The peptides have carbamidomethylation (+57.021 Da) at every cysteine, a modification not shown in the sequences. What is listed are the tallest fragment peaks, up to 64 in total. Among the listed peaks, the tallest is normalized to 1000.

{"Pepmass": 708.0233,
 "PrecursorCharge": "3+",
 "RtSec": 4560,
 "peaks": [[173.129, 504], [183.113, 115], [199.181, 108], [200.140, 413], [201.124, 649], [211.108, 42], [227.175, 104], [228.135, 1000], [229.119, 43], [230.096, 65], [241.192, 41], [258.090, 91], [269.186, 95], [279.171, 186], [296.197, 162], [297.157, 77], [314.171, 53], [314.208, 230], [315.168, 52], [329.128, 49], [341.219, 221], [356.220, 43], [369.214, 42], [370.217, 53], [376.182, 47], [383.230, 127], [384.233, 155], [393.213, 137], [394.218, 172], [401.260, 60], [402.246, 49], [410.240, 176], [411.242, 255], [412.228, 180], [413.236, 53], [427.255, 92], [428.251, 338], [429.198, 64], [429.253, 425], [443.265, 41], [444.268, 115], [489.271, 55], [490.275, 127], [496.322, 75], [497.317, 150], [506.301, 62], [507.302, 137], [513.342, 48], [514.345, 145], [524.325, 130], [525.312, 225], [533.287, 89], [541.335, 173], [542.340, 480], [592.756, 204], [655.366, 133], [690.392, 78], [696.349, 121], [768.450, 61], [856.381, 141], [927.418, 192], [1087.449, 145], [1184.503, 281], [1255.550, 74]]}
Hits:
#1 LLEAIDIVAPCACYMLNR (prob. 0.99)
PTMs: only the fixed ones
Formula: C92H152N24O27S3
Calculated mass: 2121.0421 Da
Mass error: +2.8 ppm
Share of listed intensity explained: 19%
Neutral mass: 2121.048 Da
Order not fixed by the main ion series: I5-D6, L16-R18
Annotation: 199.181 = a2 | 227.175 = b2 | 356.220 = b3 | 384.233 = y3-H2O | 402.246 = y3 | 427.255 = b4 | 533.287 = y4 | 592.756 = y9^2 | 655.366 = b6 | 696.349 = y5 | 768.450 = b7 | 856.381 = y6 | 927.418 = y7 | 1087.449 = y8 | 1184.503 = y9 | 1255.550 = y10

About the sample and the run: enzyme=trypsin. Fragmentation mode: HCD.